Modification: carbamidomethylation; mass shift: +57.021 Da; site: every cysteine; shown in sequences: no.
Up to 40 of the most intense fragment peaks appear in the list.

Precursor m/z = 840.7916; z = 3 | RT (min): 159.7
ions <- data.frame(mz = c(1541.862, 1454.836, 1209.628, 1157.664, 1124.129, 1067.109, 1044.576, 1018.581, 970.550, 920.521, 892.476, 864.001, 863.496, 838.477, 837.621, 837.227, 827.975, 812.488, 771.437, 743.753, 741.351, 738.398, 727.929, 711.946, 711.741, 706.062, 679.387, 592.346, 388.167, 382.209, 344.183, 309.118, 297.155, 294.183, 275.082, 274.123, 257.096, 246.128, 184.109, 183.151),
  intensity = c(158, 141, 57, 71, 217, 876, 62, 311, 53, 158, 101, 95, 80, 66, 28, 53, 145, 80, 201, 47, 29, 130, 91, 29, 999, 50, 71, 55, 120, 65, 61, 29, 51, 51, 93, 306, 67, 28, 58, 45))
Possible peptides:
  LCNPPVNAISPTVITEVRNGLQK | 0.99
Precursor mass error: -0.0 ppm
Share of listed intensity explained: 82%
Cleavages seen: 11 of 22
From protein: Peroxisomal bifunctional enzyme (Ehhadh, Q9DBM2)
Position in protein: 16-38
Neutral mass: 2519.353 Da
Residues whose order the peaks leave open: L1-C2, P5-V6, T12-V13, T15-K23
Identified fragments: 1044.576 y9, 1157.664 y10, 679.387 y12++, 1454.836 y13, 727.929 y13++, 1541.862 y14, 771.437 y14++, 827.975 y15++, 863.496 y16++, 920.521 y17++, 1018.581 y19++, 1067.109 y20++, 711.741 y20+++, 1124.129 y21++, 274.123 b2, 388.167 b3, 246.128 a2, 275.082 internal CN, 294.183 internal PPV, 344.183 internal ITE, 382.209 internal PVNA, 592.346 internal PPVNAI, 864.001 y16++ isotope

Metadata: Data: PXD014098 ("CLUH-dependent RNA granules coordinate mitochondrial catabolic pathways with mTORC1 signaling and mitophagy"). Sample: Mus musculus. Sample details: material: primary hepatocytes; genotype: liver-specific Cluh knockout. Digestion: trypsin. These are HCD spectra acquired on Q Exactive.